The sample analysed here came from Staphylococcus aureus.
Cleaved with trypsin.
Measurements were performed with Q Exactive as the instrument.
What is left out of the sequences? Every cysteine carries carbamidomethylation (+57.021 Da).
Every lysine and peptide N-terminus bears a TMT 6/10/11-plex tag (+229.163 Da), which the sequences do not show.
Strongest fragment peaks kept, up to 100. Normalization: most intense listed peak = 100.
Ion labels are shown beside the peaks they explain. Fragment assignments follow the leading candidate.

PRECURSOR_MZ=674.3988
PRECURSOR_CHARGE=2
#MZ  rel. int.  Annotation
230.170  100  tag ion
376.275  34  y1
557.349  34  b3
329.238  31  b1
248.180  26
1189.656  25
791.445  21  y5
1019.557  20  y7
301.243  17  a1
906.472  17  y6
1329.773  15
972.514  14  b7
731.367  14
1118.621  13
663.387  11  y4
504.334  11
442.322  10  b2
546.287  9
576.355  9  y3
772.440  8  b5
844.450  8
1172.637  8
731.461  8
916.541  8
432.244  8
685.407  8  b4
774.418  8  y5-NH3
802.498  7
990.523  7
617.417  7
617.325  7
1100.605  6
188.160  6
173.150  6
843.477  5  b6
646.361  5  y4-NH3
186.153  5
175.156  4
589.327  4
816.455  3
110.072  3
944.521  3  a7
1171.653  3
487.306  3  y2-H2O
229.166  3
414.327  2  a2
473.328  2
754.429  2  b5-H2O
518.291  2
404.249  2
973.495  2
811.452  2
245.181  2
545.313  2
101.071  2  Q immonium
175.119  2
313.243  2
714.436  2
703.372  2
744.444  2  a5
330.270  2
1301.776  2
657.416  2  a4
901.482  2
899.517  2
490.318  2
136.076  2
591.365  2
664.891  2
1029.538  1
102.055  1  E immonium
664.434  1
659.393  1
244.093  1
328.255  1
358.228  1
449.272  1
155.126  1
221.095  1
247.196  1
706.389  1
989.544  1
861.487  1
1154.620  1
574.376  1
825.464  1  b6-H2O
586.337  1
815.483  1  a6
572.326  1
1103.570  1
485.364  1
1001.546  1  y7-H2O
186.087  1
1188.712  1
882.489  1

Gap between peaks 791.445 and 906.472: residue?
The interval measures 115.027 and matches aspartate (D), residue mass 115.027.

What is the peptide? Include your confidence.
* VIDQSAEK (0.99)

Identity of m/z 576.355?
The signal at m/z 576.355 corresponds to y3, namely the last 3 residues (AEK), charge 1+.

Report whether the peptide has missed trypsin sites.
Zero.

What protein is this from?
Small ribosomal subunit protein uS10 (rpsJ, Q931G5), residues 17 to 24.

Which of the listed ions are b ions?
b1, b2, b3, b4, b5, b6 and b7.